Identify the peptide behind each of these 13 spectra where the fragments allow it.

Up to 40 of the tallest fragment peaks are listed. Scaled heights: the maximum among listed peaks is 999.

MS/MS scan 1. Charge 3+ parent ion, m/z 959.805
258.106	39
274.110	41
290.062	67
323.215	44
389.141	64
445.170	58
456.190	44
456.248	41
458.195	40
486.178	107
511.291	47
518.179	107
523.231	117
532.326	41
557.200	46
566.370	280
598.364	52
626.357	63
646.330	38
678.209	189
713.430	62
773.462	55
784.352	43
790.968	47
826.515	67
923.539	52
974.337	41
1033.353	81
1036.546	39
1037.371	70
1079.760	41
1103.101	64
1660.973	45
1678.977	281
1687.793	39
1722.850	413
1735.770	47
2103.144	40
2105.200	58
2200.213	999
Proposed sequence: LDYFGAC[+57.0215]KSIPTC[+57.0215]TDFEVIQFPLR - 55%
Fragment assignments: 532.33 y4, 773.46 y6, 1722.85 y14

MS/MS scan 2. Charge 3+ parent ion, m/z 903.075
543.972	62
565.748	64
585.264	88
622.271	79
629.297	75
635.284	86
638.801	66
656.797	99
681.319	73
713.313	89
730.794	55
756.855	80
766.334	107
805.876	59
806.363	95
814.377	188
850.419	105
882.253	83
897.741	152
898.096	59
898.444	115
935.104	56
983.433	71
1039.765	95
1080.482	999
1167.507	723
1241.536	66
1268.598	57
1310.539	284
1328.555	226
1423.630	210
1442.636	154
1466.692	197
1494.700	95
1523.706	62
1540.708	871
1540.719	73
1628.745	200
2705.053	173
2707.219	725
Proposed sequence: LM[+15.9949]HTAAGDEGGGQSLVSPGSC[+57.0215]LEDFR - 55%
Fragment assignments: 681.32 y12-H2O++, 814.38 b17++, 983.43 y8, 1080.48 y9, 1167.51 y10, 1241.54 b13, 1310.54 b14-H2O, 1328.56 b14, 1423.63 b15-H2O, 1466.69 y13, 1523.71 b16-NH3, 1540.71 b16, 2707.22 parent

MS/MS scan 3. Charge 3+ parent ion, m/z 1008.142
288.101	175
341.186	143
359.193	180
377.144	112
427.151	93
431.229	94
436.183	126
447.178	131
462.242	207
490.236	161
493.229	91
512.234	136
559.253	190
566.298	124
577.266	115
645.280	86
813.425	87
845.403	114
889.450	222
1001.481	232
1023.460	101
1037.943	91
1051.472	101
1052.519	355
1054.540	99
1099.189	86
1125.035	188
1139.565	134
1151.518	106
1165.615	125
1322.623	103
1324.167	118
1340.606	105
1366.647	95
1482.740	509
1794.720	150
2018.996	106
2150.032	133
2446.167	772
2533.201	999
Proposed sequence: MSSAISPTPEISSETPGYIYSSNFHAVK, carrying a sodium ion in place of a proton (+21.982 Da) at an undetermined site - 40%
Fragment assignments: 288.10 b3-H2O, 359.19 int. SSAI, 377.14 b4, 431.23 int. PGYI, 436.18 int. SSNF, 462.24 a5, 490.24 b5, 559.25 b6-H2O, 577.27 b6, 889.45 y8, 1052.52 y9, 1165.62 y10, 1482.74 y13, 2446.17 y22, 2533.20 y23

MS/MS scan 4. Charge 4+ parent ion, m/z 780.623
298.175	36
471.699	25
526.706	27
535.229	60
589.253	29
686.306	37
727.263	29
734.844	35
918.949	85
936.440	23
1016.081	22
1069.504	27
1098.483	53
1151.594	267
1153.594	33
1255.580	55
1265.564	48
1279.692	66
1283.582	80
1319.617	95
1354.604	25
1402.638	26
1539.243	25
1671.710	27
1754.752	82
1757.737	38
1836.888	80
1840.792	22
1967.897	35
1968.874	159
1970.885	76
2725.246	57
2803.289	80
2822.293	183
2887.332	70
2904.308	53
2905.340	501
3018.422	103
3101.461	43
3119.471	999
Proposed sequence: TLT[-18.0106]PGGHAEHDGQPYC[+57.0215]HKPC[+57.0215]YGILFGPK - 15%; T[-18.0106]LTPGGHAEHDGQPYC[+57.0215]HKPC[+57.0215]YGILFGPK - 10%; TLTPGGHAEHD[-18.0106]GQPYC[+57.0215]HKPC[+57.0215]YGILFGPK - 10%
The fragments leave the site open.
Fragment assignments (best match): 298.18 b3, 589.25 int. YC[+57.0215]HK, 686.31 int. PYC[+57.0215]HK, 918.95 y15++, 1098.48 b11, 1151.59 y10, 1255.58 a13, 1265.56 b13-H2O, 1279.69 y11, 1283.58 b13, 1354.60 y24-NH3++, 1402.64 y25-H2O++, 1836.89 y15, 1840.79 b17, 1968.87 b18, 2725.25 y24, 2822.29 y25, 2887.33 y26-H2O, 2905.34 y26, 3018.42 y27, 3119.47 parent

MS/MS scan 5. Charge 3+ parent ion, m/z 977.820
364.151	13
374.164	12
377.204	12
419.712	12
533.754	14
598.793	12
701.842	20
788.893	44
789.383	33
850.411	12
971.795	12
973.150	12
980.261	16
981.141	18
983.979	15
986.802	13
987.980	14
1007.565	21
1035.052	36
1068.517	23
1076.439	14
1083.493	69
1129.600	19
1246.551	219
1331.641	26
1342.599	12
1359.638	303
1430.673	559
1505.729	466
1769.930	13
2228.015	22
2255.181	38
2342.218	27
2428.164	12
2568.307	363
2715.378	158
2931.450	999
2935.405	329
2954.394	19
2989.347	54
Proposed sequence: SEFPESWLWNVEDLKEPPKN[+0.9840]GISTK - 45%; SEFPESWLWN[+0.9840]VEDLKEPPKNGISTK - 10%
The fragments leave the site open.
Fragment assignments (best match): 364.15 b3, 1035.05 y18++, 1769.93 y16, 2255.18 y19, 2342.22 y20, 2568.31 y22, 2715.38 y23, 2931.45 parent

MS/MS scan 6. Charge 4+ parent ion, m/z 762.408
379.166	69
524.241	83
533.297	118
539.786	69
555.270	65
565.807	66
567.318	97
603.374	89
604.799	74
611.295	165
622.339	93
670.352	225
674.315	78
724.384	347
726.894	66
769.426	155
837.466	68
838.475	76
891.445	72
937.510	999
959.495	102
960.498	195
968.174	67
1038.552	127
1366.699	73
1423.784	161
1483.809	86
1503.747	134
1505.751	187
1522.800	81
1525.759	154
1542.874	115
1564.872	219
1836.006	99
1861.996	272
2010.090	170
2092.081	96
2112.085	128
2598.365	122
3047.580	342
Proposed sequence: LLSHC[+57.0215]LLVTLAAHLPAEFTPAVHASLDK and a sodium ion in place of a proton (+21.982 Da), position not fixed by the fragments - 40%
Fragment assignments: 533.30 y5, 611.30 b5, 670.35 y6, 724.38 b6, 769.43 y7, 837.47 b7, 937.51 y9, 1038.55 y10, 1542.87 b14, 1862.00 b17, 2092.08 b19-H2O

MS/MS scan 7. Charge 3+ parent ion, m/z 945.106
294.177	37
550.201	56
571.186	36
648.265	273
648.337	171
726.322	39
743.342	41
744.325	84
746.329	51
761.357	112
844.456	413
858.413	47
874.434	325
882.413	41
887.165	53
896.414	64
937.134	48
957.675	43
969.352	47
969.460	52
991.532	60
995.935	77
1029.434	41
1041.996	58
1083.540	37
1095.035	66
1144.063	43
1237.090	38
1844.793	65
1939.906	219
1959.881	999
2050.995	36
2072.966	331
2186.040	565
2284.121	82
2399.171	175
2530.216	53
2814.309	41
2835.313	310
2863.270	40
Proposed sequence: SSEMNVLIPTEGGDFNEFPVPEQFK and a sodium ion in place of a proton (+21.982 Da), position not fixed by the fragments - 40%
Fragment assignments: 294.18 y2, 648.27 b6, 648.34 y5, 743.34 b7-H2O, 744.33 b7-NH3, 761.36 b7, 844.46 y7, 874.43 b8, 991.53 y8, 1844.79 y16-H2O, 1959.88 y17, 2072.97 y18, 2186.04 y19, 2399.17 y21, 2530.22 y22

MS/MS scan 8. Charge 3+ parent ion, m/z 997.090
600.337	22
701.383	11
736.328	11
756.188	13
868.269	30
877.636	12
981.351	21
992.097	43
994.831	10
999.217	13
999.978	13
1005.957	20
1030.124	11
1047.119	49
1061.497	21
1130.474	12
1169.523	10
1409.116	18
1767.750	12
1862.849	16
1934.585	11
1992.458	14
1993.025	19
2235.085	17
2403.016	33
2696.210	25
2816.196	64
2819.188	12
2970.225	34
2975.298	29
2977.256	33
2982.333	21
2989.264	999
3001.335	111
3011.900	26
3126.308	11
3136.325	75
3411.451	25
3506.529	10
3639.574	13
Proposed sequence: C[+119.0041]AGC[+57.0215]DELIFSNEYTQAENQNWHLK - 40%
Fragment assignments: 868.27 b7, 981.35 b8, 1061.50 y17++, 2235.09 y18, 2696.21 y22, 2989.26 parent

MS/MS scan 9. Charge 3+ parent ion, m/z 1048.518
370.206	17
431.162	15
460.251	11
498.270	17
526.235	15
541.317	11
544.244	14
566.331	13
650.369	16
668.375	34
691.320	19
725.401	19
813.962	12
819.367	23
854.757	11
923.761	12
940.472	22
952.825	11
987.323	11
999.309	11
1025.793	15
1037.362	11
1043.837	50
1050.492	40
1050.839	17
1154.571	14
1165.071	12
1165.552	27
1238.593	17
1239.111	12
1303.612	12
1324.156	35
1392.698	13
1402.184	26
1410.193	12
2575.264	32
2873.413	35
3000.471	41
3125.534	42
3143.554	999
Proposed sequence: AAQAGVAVGDWVLSIDGENAGSLTHIEAQNK with a sodium ion in place of a proton (+21.982 Da); the site is not settled - 40%
Fragment assignments: 460.25 y4, 498.27 b6, 650.37 b8-H2O, 668.38 b8, 725.40 b9, 940.47 y8, 1238.59 y23++, 1392.70 y27-H2O++, 2575.26 y24, 2873.41 y28, 3143.55 parent

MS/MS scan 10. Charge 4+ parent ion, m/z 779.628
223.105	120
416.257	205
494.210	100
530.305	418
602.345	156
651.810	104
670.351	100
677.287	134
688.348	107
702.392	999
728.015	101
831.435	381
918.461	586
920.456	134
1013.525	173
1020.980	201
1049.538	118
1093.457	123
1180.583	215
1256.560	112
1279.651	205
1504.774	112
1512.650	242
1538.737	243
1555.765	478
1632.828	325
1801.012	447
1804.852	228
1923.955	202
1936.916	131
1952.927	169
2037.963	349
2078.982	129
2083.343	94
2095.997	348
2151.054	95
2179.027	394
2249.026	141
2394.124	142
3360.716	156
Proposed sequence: SYIEVSHGLGHVPQQN[+0.9840]GFSGTSETANIQR as its M+1 isotope - 85%
Share of listed intensity explained: 51%
Fragment assignments: 223.11 a2, 416.26 y3, 530.31 y4, 702.39 y6, 831.44 y7, 918.46 y8, 1180.58 b11, 1279.65 b12, 1504.77 b14, 1632.83 b15, 1804.85 b17, 2078.98 b20-NH3, 2096.00 b20, 2179.03 b21-H2O

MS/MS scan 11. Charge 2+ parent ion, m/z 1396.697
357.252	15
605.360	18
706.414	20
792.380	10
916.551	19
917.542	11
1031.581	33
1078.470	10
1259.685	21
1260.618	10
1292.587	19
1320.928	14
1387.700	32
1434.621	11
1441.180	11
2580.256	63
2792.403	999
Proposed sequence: IVYN[+0.9840]NADGTEINEVEVDPITTFPLK - 45%; IVYNN[+0.9840]ADGTEINEVEVDPITTFPLK - 40%
The fragments leave the site open.
Fragment assignments (best match): 357.25 y3, 605.36 y5, 706.41 y6, 916.55 y8, 1031.58 y9, 1078.47 b10, 1259.69 y11, 1387.70 parent-H2O++, 1434.62 b13, 2580.26 y23, 2792.40 parent

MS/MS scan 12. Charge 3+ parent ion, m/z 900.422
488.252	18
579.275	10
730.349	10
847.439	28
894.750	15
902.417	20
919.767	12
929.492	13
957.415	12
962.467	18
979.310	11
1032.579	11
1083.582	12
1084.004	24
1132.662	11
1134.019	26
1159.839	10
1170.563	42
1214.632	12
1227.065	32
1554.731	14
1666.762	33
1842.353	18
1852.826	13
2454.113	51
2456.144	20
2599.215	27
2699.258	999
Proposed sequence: VFGETTNSLSVAWDHADGPVQQYR, carrying a sodium ion in place of a proton (+21.982 Da) at an undetermined site - 40%
Fragment assignments: 847.44 y7, 894.75 parent-NH3+++, 962.47 y8, 1134.02 y20++, 1170.56 y10, 1227.07 y22++, 1666.76 b15, 1852.83 b17, 2699.26 parent

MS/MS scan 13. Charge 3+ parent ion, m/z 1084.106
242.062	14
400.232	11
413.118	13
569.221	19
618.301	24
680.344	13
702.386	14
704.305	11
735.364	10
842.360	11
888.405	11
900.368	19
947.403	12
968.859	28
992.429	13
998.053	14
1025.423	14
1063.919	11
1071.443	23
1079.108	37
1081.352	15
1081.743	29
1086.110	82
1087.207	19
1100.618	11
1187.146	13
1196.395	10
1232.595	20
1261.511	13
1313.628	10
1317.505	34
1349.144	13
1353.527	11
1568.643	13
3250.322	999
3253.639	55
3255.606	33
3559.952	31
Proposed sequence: C[+57.0215]NHGFILSHN[+0.9840]NDC[+57.0215]IDVDEC[+57.0215]ASGN[+0.9840]GNLC[+57.0215]R - 15%; C[+57.0215]NHGFILSHNN[+0.9840]DC[+57.0215]IDVDEC[+57.0215]ASGN[+0.9840]GNLC[+57.0215]R - 15%; C[+57.0215]N[+0.9840]HGFILSHNNDC[+57.0215]IDVDEC[+57.0215]ASGN[+0.9840]GNLC[+57.0215]R - 15%
The fragments leave the site open.
Fragment assignments (best match): 842.36 b14++, 1071.44 b18++, 1261.51 y22++, 1353.53 y12, 3250.32 parent

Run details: The sample originates from Homo sapiens. The study examines how metabolic syndrome relates to restenosis after stenting in peripheral arterial disease, profiling the proteome and lysine 2-hydroxyisobutyrylation (Khib) in human femoral artery tissue. Whole-proteome and Khib-modified peptide analyses were performed on restenotic vessels from patients with and without metabolic syndrome. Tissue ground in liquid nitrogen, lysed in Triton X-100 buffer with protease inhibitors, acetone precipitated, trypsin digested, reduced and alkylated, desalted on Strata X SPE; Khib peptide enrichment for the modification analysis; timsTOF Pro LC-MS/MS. The protease here was trypsin. Instrument for these spectra: timsTOF Pro. These are deconvoluted peaks, so an ion of higher charge, the precursor included, can appear at its 1+ m/z.